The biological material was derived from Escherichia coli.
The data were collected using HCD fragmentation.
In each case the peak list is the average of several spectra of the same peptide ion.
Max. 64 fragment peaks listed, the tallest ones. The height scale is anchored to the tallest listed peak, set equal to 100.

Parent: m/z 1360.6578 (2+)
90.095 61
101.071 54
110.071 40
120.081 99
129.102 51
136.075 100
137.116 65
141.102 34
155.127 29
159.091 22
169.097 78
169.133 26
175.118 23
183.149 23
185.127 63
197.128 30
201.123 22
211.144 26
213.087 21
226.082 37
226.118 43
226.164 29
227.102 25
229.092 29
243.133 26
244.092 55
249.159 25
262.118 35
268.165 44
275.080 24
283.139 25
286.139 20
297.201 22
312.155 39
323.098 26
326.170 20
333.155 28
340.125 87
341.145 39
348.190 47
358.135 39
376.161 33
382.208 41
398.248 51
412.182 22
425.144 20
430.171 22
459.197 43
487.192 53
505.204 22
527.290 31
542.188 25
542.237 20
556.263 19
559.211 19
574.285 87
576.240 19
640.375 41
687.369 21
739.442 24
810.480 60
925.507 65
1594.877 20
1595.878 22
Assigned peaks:
244.092 b2+
358.135 b3+
505.204 b4+
576.240 b5+
201.123 y2-H2O+
687.369 y14-H2O++
226.082 b2-H2O+
340.125 b3-H2O+
487.192 b4-H2O+
559.211 b5-NH3+
120.081 immonium F
ID: ENNFALPAVNC[Carbamidomethyl]VGTDSIN[Deamidated]AVLETAAK[Deamidated]
Assignment confidence: very low, 35%
Competing matches: ENNFALPAVN[Deamidated]C[Carbamidomethyl]VGTDSINAVLETAAK[Deamidated] - very low, 25%